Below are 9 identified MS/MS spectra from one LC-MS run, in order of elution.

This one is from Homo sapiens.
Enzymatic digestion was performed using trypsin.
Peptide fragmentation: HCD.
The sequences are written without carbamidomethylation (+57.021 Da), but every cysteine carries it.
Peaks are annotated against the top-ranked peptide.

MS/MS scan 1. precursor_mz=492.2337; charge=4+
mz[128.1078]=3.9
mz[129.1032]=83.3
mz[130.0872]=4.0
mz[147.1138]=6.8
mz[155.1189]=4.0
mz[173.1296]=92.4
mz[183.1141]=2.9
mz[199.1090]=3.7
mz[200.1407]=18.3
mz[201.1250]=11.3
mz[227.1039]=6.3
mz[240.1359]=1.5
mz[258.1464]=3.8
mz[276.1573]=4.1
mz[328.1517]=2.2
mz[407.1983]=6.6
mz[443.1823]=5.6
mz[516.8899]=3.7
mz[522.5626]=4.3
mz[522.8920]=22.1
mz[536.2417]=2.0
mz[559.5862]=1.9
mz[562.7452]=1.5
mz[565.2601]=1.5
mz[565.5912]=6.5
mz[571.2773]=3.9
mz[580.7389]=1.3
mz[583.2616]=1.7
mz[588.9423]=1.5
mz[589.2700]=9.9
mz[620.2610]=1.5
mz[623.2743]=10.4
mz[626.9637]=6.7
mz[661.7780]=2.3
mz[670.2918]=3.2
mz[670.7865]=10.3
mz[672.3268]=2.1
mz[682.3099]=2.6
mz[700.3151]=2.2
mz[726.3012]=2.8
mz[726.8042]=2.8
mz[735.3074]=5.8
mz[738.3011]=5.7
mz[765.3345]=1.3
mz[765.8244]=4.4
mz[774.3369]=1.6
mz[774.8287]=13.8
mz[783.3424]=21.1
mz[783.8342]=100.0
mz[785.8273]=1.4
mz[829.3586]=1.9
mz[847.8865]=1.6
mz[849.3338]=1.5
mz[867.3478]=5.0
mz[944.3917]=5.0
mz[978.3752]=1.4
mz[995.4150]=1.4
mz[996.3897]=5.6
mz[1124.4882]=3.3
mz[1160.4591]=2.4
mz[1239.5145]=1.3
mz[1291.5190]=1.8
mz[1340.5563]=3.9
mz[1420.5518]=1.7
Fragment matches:
783.8342,y13++
173.1296,a2
129.1032,y1-H2O
522.8920,y13+++
200.1407,AK internal
774.8287,y13-H2O++
201.1250,b2
623.2743,y5
670.7865,y11++
589.2700,y15+++
147.1138,y1
626.9637,y16+++
407.1983,y3
565.5912,y14+++
227.1039,PE internal
735.3074,y12++
738.3011,y6
996.3897,y8
443.1823,PETD internal
867.3478,y7
276.1573,y2
130.0872,y1-NH3
1340.5563,y11
571.2773,PETDK internal
258.1464,y2-H2O
199.1090,PE-CO internal
1124.4882,y9
183.1141,b2-H2O
726.8042,y12-H2O++ isotope
726.3012,y12-H2O++
661.7780,y11-H2O++
328.1517,PET internal
672.3268,b12++
536.2417,y4
847.8865,y14++
562.7452,y9++
849.3338,y7-H2O
620.2610,y10++
978.3752,y8-H2O
1239.5145,y10
Interpretation: SLAKPETDKEQ(+0.98)DSEMEK
Estimated confidence: 0.99

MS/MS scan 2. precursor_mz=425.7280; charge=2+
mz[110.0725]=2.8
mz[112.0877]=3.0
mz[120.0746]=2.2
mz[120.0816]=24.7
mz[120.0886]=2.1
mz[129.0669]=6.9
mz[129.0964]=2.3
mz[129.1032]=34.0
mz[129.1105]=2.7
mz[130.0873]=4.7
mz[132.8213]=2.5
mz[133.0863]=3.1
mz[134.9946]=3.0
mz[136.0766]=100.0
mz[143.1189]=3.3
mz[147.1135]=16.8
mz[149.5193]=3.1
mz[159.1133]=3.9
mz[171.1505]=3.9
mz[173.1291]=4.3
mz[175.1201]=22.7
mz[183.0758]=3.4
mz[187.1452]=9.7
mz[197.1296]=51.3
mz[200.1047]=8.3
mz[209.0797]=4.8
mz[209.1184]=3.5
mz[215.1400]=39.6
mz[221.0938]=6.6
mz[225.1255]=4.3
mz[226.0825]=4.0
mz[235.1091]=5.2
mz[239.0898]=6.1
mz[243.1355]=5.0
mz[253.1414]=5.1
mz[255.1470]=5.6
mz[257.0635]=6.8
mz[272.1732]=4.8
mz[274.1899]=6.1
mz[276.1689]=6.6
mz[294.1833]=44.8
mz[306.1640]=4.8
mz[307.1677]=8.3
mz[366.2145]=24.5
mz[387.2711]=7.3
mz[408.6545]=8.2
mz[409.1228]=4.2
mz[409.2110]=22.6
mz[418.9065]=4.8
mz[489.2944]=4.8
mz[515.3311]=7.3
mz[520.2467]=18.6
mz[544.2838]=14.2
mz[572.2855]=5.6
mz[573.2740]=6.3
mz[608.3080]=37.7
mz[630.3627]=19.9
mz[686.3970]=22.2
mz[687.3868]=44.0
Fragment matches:
136.0766,imm. Y
687.3868,y6
175.1201,y1
630.3627,y5
307.1677,y5-NH3++
387.2711,y3
515.3311,y4
221.0938,b2
274.1899,y2
112.0877,imm. R-NH3
Interpretation: YGN(+0.98)QLVR
Estimated confidence: 0.95

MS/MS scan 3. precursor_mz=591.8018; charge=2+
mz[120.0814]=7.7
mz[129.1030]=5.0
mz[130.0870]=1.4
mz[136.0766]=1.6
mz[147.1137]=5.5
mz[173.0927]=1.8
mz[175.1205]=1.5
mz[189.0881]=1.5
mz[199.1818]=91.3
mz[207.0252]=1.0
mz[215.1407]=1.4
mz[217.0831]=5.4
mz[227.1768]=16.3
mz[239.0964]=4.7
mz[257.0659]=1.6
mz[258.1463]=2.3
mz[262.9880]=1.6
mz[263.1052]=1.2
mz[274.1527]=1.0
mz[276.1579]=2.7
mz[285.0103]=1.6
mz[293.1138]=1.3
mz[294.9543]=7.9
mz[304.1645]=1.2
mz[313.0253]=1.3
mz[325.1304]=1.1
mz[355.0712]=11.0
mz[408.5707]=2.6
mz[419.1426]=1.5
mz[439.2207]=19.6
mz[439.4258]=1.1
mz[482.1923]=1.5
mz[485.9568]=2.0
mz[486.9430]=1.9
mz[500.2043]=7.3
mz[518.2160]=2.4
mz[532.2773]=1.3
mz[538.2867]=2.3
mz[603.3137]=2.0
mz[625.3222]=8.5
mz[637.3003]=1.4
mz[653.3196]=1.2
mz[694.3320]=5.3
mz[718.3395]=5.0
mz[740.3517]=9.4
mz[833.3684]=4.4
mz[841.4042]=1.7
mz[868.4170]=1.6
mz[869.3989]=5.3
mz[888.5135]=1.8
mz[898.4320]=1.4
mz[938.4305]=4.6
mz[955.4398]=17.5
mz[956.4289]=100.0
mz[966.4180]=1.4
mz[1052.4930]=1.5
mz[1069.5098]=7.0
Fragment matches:
956.4289,y8
199.1818,a2
439.2207,y3
227.1768,b2
740.3517,y6
625.3222,y5
1069.5098,y9
147.1137,y1
217.0831,SE internal
869.3989,y7
129.1030,y1-H2O
276.1579,y2
258.1463,y2-H2O
538.2867,y4
136.0766,imm. Y
189.0881,SE-CO internal
1052.4930,y9-NH3
419.1426,SEN(+0.98)S internal
130.0870,y1-NH3
293.1138,YE internal
Interpretation: LISEN(+0.98)SVYEK
Estimated confidence: 0.99

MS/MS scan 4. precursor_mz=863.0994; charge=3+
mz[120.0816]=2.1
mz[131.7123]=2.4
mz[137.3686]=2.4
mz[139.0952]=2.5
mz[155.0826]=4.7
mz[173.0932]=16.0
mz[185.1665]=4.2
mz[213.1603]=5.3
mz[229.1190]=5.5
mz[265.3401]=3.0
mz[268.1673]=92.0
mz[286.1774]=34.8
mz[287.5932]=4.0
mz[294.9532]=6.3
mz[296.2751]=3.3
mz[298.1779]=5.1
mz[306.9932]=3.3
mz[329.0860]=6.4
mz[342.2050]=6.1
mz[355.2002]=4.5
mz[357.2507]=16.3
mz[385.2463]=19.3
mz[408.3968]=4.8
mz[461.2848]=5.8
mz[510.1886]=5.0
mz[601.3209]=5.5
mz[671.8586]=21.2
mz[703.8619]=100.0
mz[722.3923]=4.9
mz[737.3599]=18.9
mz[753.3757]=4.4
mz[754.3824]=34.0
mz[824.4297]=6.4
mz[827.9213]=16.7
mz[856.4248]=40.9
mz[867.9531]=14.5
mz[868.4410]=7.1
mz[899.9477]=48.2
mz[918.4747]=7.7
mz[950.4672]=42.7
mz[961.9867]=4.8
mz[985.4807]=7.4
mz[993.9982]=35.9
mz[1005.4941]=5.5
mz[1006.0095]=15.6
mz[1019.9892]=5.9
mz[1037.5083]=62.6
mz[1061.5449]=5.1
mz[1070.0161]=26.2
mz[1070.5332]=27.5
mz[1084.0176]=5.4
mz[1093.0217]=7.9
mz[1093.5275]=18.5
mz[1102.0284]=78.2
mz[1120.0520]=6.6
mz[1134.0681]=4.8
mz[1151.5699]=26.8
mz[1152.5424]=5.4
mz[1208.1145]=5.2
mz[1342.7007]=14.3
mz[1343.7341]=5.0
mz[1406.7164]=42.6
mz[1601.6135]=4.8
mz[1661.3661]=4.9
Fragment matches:
703.8619,y15++
268.1673,b3-H2O
1102.0284,y23++
1037.5083,y22++
899.9477,y19++
950.4672,y20++
1406.7164,y15
856.4248,y18++
993.9982,y21++
286.1774,b3
754.3824,y16++
1151.5699,y24++
671.8586,y15-CH4SO++
385.2463,b4
1093.5275,y23-NH3++
827.9213,y17++
357.2507,a4
173.0932,b2
867.9531,y19-CH4SO++
1093.0217,y23-H2O++
918.4747,y20-CH4SO++
985.4807,y21-NH3++
824.4297,y18-CH4SO++
342.2050,LVE internal
461.2848,y4
601.3209,b6
229.1190,VE internal
213.1603,LV internal
1208.1145,y25++
961.9867,y21-CH4SO++
155.0826,b2-H2O
185.1665,LV-CO internal
120.0816,imm. F
Interpretation: ATLVESSTSGFTPGGGGSSVSM(+15.99)IASRK
Estimated confidence: 0.90

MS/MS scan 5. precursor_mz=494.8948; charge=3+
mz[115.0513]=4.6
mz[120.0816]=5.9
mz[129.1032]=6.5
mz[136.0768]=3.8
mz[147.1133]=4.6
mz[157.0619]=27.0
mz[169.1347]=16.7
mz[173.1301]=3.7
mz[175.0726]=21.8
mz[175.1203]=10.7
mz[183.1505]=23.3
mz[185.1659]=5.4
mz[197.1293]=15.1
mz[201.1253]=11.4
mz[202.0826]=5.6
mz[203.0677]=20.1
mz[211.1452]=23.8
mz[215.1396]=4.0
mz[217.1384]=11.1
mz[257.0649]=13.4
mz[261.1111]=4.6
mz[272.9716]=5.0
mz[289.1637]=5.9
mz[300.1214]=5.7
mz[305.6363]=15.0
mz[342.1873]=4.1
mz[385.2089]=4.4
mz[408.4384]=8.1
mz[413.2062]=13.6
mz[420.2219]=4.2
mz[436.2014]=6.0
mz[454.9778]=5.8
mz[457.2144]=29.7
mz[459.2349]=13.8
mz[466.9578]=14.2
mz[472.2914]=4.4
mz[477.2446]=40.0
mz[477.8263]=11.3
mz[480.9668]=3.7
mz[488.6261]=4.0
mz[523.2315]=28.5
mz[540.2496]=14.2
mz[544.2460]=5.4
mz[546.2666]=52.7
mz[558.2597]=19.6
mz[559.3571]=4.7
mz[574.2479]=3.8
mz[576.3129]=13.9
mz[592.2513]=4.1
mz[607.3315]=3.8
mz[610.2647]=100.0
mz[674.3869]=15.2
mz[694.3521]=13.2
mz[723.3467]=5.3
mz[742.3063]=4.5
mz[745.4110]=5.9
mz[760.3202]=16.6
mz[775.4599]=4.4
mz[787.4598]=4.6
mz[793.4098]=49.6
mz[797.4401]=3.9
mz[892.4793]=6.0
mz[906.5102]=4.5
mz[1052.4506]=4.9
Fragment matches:
610.2647,y5
546.2666,y5-CH4SO
457.2144,DPLM internal
523.2315,y4
175.0726,a2
203.0677,b2
558.2597,PLMDT internal
760.3202,b7
305.6363,y5++
459.2349,y4-CH4SO
413.2062,b4
175.1203,y1
436.2014,y3
289.1637,y2
300.1214,b3
544.2460,b5
723.3467,y6
1052.4506,y9-H2O
742.3063,b7-H2O
385.2089,a4
342.1873,PLM internal
592.2513,y5-H2O
Interpretation: SDPLMDTLSSM(+15.99)NR
Estimated confidence: 0.99

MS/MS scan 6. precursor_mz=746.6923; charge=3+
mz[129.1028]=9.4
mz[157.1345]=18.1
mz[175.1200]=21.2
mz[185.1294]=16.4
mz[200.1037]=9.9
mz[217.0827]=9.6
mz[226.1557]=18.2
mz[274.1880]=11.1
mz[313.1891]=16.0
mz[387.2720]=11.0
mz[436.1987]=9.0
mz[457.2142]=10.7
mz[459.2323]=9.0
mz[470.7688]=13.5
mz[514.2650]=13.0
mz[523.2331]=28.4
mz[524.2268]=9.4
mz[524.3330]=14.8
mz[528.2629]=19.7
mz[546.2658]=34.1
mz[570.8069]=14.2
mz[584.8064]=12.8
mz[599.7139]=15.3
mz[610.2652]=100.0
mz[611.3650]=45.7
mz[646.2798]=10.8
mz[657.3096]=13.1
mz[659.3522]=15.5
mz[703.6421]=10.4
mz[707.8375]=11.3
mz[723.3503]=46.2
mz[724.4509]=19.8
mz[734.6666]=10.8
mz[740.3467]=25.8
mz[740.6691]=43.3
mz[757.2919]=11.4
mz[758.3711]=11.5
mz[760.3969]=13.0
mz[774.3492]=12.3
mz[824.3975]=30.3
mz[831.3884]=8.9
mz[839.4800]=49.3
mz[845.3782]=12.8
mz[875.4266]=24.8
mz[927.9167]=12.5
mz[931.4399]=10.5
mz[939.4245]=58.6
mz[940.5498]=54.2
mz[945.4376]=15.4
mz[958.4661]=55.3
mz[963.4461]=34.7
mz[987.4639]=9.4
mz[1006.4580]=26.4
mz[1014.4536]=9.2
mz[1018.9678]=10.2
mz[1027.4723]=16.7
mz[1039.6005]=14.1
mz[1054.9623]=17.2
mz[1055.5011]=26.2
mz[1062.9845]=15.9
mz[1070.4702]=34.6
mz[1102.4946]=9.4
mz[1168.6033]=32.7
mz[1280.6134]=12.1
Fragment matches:
610.2652,y5
939.4245,y8
958.4661,b9
723.3503,y6
963.4461,y17++
1070.4702,y9
546.2658,y5-CH4SO
1168.6033,b11
824.3975,y7
523.2331,y4
875.4266,y8-CH4SO
175.1200,y1
528.2629,b10++
157.1345,a2
1027.4723,y18++
185.1294,b2
313.1891,b3
1062.9845,y19++
659.3522,y6-CH4SO
760.3969,y7-CH4SO
584.8064,b11++
927.9167,y16++
1280.6134,y11
758.3711,b14++
707.8375,b13++
457.2142,DPLM internal
931.4399,y17-CH4SO++
1018.9678,y18-NH3++
200.1037,AQ internal
217.0827,TD internal
436.1987,y3
459.2323,y4-CH4SO
Interpretation: IAQATDRSDPLMDTLSSM(+15.99)NR
Estimated confidence: 0.99

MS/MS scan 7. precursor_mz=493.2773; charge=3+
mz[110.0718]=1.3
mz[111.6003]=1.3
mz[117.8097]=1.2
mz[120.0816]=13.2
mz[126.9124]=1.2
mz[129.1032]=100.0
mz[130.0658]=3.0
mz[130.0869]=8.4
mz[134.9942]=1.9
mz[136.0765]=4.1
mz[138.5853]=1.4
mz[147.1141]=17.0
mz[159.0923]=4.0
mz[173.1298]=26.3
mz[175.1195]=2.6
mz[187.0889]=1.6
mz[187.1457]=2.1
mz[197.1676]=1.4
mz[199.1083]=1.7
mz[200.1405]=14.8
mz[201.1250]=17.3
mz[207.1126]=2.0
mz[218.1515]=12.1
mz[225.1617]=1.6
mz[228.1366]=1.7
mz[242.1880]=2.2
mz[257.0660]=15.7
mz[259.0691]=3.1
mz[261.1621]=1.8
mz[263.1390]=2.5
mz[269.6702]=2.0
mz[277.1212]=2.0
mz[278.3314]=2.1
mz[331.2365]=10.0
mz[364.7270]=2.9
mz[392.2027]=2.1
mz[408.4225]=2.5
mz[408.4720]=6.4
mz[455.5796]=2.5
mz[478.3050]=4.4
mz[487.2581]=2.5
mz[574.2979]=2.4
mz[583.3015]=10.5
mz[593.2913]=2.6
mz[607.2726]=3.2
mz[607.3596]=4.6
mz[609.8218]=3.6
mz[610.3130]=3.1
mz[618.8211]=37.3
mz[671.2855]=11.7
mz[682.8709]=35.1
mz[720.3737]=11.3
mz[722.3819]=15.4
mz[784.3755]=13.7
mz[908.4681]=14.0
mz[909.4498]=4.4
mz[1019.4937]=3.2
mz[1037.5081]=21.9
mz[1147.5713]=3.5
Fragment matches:
129.1032,y1-H2O
618.8211,y10++
682.8709,y11++
1037.5081,y8
201.1250,y2-NH3
147.1141,y1
722.3819,y6
200.1405,y2-H2O
908.4681,y7
120.0816,imm. F
218.1515,y2
583.3015,y9++
331.2365,y3
130.0869,y1-NH3
478.3050,y4
159.0923,imm. W
609.8218,y10-H2O++
1019.4937,y8-H2O
610.3130,y10-NH3++
455.5796,y11+++
574.2979,b9++
242.1880,b2
277.1212,EF internal
261.1621,FL internal
225.1617,b2-NH3
Interpretation: LKAKEWDEFLAK
Estimated confidence: 0.99

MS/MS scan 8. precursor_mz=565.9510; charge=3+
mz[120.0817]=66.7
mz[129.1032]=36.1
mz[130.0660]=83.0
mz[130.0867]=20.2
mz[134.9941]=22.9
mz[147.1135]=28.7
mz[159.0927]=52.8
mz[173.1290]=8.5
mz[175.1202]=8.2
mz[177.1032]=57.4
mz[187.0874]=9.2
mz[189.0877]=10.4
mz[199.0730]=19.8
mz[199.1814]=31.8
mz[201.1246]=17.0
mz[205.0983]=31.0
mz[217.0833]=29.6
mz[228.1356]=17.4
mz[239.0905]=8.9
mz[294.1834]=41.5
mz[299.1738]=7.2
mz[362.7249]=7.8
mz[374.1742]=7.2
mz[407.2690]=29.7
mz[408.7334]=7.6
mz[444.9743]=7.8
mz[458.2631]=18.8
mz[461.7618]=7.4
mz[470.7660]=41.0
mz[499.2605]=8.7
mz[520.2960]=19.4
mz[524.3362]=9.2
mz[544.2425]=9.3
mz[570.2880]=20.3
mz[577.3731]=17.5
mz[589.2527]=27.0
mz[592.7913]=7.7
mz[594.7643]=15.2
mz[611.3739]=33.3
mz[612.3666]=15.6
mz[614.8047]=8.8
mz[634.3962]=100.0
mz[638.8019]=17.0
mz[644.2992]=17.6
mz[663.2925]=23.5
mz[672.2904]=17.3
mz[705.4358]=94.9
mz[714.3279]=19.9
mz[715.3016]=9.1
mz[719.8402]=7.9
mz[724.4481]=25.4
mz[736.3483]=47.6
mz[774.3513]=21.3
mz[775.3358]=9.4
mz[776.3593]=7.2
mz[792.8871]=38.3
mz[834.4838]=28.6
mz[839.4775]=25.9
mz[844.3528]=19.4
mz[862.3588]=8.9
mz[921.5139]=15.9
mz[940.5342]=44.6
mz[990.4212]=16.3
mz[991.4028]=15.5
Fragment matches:
634.3962,y6
705.4358,y7
120.0817,imm. F
159.0927,imm. W
294.1834,y2
129.1032,y1-H2O
407.2690,y3
147.1135,y1
834.4838,y8
589.2527,b5
130.0867,y1-NH3
844.3528,b7-H2O
577.3731,y5
228.1356,GGI internal
921.5139,y9
991.4028,b8
775.3358,b6
862.3588,b7
719.8402,y13++
408.7334,y8-H2O++
299.1738,AGGI internal
Interpretation: KEQ(+0.98)DSWSEAGGILFK
Estimated confidence: 0.99

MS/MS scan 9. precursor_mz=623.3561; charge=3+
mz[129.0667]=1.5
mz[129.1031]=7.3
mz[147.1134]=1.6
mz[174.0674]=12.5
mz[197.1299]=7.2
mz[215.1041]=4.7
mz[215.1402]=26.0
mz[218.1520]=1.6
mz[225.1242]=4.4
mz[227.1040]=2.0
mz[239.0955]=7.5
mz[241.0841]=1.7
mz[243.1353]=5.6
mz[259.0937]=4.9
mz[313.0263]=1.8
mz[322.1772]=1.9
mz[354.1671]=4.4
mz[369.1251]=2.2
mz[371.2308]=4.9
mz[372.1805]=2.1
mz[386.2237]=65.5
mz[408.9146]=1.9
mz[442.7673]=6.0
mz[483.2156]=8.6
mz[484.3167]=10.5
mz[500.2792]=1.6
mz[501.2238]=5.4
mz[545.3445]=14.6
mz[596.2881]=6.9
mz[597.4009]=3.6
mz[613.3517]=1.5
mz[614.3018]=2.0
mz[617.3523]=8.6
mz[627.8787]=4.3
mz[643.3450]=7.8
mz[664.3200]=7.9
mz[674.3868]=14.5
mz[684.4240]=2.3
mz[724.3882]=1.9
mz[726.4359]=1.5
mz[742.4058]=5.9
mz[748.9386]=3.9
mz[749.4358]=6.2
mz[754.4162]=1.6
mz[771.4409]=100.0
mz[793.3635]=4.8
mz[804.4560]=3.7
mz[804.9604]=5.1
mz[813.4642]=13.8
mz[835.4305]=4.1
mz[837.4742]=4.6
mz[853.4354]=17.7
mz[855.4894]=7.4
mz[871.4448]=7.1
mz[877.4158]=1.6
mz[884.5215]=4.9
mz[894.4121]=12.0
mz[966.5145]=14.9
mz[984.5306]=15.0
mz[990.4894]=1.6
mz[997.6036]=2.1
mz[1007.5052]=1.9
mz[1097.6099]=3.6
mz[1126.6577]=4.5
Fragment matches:
771.4409,y6
386.2237,y6++
215.1402,a2
853.4354,b7-H2O
984.5306,b8
966.5145,b8-H2O
545.3445,y4
674.3868,y5
813.4642,y13++
484.3167,LKEL internal
617.3523,precursor-H2O+++
483.2156,b4-H2O
129.1031,y1-H2O
871.4448,b7
596.2881,b5-H2O
749.4358,y12++ isotope
442.7673,y7++
742.4058,b6
243.1353,b2
501.2238,b4
804.9604,y13-NH3++
371.2308,ELK internal
259.0937,EE internal
884.5215,y7
1126.6577,y9
354.1671,b3-H2O
225.1242,b2-H2O
627.8787,y10++
748.9386,y12++
804.4560,y13-H2O++
1097.6099,b9
684.4240,y11++
997.6036,y8
372.1805,b3
614.3018,b5
227.1040,PE internal
724.3882,b6-H2O
241.0841,EE-H2O internal
754.4162,y6-NH3
147.1134,y1
Interpretation: EIEELKELLPEIREK
Estimated confidence: 0.99